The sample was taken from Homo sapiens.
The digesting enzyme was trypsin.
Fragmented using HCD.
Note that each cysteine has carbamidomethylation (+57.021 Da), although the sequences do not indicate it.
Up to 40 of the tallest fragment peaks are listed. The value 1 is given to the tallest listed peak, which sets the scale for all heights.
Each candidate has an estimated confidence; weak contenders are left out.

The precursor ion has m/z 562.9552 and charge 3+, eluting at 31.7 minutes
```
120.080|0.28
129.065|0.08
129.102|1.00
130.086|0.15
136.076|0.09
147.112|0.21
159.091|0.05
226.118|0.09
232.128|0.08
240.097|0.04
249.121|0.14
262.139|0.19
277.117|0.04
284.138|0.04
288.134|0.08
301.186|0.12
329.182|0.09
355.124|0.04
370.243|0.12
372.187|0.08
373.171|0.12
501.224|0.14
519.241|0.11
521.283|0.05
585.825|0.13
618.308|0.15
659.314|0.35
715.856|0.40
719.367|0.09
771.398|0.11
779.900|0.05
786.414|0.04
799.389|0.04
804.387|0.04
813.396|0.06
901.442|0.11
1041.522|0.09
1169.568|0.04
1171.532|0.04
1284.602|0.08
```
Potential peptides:
1. GAKIMREPWVEQDK (99%)
Formula: C74H119N21O22S
Calculated monoisotopic mass: 1685.8559 Da
Precursor error: -7.2 ppm
Intensity explained: 72%
Measured neutral mass: 1685.844 Da
Fragment annotation:
147.112	y1
262.139	y2
519.241	y4
618.308	y5
804.387	y6
901.442	y7
659.314	y10 2+
715.856	y11 2+
779.900	y12 2+
129.065	b2
370.243	b4
129.102	y1-H2O
130.086	y1-NH3
372.187	y3-H2O
373.171	y3-NH3
501.224	y4-H2O
771.398	y12-NH3 2+
120.080	b3-H2O 2+
284.138	internal PW
159.091	imm. W